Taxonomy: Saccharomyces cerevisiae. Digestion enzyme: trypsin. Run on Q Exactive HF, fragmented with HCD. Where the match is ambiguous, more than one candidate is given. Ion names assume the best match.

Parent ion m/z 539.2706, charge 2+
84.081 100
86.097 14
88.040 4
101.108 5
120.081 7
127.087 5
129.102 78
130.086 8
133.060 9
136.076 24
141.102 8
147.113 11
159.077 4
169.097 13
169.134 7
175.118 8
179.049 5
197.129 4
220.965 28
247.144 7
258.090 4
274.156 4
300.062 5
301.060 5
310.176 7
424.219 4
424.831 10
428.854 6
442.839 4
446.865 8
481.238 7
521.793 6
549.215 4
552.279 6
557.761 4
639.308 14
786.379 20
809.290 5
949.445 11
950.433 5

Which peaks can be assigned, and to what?
147.113 (y1 +K), 310.176 (y2 +Y), 424.219 (y3 +N), 481.238 (y4 +G), 552.279 (y5 +A), 639.308 (y6 +S), 786.379 (y7 +F), 949.445 (y8 +Y), 129.102 (y1-H2O), 130.086 (y1-NH3), 274.156 (b2-H2O), 101.108 (a1), 84.081 (imm K-NH3), 120.081 (imm F), 136.076 (imm Y)

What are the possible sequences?
* KYFSAGNYK	99%

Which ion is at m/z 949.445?
m/z 949.445 = y8; the last 8 residues (YFSAGNYK), charge 1+.

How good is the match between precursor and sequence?
Taking 539.2718 as the calculated m/z, the error equals -2.3 ppm.

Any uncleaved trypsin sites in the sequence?
After K1; 1 in total.